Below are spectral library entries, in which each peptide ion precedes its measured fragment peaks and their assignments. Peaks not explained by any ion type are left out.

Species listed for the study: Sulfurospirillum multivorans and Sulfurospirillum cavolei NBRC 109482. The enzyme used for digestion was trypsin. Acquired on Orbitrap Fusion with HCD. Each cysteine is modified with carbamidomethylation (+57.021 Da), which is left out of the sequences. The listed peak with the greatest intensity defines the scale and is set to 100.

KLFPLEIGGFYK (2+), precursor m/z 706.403
120.08(100) = F immonium / 129.10(82) = y1-H2O / 130.09(15) = y1-NH3 / 136.08(84) = Y immonium / 147.11(31) = y1
371.24(12) = b3-H2O / 389.25(18) = b3 / 512.28(9) = y9 2+ / 571.29(14) = y5 / 585.81(10) = y10 2+
684.37(13) = y6 / 813.42(8) = y7 / 1023.55(73) = y9 / 1170.62(34) = y10 / 1283.70(13) = y11
Reliability: confident